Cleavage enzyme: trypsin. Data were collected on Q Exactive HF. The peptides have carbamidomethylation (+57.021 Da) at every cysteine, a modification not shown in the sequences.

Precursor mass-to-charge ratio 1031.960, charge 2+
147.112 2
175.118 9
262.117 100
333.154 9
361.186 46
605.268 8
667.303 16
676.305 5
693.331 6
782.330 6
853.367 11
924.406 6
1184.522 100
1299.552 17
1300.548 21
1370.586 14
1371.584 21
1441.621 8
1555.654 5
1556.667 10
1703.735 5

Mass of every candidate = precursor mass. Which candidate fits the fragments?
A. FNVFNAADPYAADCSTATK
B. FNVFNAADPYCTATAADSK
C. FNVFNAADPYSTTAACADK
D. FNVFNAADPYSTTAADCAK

A. Looking at matched b and y ions, we get 13 for A, 10 for B, 10 for C and 10 for D.

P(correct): 99%
Peak annotations:
  147.112 y(1)
  667.303 y(6)
  782.330 y(7)
  853.367 y(8)
  924.406 y(9)
  1184.522 y(11)
  1299.552 y(12)
  1370.586 y(13)
  1441.621 y(14)
  1555.654 y(15)
  262.117 b(2)
  361.186 b(3)
  693.331 b(6)
  605.268 b(5)-NH3
  676.305 b(6)-NH3
  333.154 internal-FNA
  1300.548 y(12) iso1
  1371.584 y(13) iso1